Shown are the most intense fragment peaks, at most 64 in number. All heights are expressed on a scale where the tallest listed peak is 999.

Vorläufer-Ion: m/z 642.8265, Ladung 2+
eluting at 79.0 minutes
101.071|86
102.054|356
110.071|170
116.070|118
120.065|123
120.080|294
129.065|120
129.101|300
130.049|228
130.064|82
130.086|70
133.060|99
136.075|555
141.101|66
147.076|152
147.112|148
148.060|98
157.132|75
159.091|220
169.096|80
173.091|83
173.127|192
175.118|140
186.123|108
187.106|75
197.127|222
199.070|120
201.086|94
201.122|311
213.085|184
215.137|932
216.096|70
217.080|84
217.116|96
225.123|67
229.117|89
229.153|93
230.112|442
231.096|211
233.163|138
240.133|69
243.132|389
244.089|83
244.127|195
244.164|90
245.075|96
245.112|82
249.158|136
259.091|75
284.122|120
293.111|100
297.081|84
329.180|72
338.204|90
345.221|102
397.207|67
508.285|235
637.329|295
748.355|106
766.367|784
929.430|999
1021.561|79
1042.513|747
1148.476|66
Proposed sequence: EILYEEYGLR, 99%
Calculated monoisotopic mass: 1283.6398 Da
Intensity explained: 50%
Bond coverage: 7 of 9
Protein: Transposase (putative) YhgA-like domain-containing protein (GXM18_02200, A0ABX6J2V8)
Peak labels: a1 (102.054), Imm-Y (136.075), y1 (175.118), a2 (215.137), b2-18 (225.123), EE-28 internal (231.096), b2 (243.132), EE internal (259.091), YE internal (293.111), b3-18 (338.204), y3 (345.221), y4 (508.285), y5 (637.329), y6-18 (748.355), y6 (766.367), y7 (929.430), y8 (1042.513)

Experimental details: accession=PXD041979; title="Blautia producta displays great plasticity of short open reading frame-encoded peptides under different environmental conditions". Material from Blautia producta ATCC 27340 = DSM 2950 was analysed. Sample conditions: strain: DSM 2950; genome: CP039126; material: cells; time: exponential phase; medium: YCFA; extract: low-molecular-weight fraction, basic depletion (ACN/TEAB). Proteolysis: trypsin. Fragmentation method: HCD.